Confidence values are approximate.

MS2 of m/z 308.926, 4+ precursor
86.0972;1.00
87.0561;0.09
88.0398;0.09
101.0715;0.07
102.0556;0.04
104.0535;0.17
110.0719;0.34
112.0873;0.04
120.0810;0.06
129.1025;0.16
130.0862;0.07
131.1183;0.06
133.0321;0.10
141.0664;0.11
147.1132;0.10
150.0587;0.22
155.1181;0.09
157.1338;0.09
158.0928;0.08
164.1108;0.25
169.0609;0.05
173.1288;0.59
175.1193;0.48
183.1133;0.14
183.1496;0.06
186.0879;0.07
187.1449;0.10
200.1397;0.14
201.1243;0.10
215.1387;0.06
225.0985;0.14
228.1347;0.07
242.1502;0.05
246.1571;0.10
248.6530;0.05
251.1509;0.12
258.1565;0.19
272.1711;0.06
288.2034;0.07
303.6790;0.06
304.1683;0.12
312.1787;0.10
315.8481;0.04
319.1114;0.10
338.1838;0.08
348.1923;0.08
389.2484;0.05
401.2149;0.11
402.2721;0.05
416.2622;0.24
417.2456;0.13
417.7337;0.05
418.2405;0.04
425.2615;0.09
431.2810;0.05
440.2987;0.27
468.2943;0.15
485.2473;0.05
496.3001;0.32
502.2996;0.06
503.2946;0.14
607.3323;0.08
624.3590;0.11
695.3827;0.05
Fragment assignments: L/I immonium = 86.0972; N immonium = 87.0561; H immonium = 110.0719; y1-H2O = 129.1025; y1-NH3 = 130.0862; y1 = 147.1132; a2 = 173.1288; b2-H2O = 183.1133; b2 = 201.1243; y8+++ = 315.8481; internal LSH = 338.1838; y3 = 348.1923; y4 = 485.2473; y6 = 695.3827
Proposed sequence: SLSHLPLHSNK
Estimated confidence: 99%
Runners-up: none in contention
Modifications: none; Chemical formula: C54H89N17O16; Matched intensity: 34%; Backbone bonds with an ion: 6 of 10; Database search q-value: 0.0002; Organism: Mus musculus

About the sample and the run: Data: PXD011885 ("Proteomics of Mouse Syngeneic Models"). The sample derives from Mus musculus. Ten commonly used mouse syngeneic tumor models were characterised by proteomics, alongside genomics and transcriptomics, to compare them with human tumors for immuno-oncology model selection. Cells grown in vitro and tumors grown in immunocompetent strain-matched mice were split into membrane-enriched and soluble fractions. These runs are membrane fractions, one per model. Sample details: strain: RENCA; tumor type: renal cancer; extract: membrane-enriched fraction. Cleavage enzyme: trypsin. Instrument and fragmentation method: Q Exactive, HCD.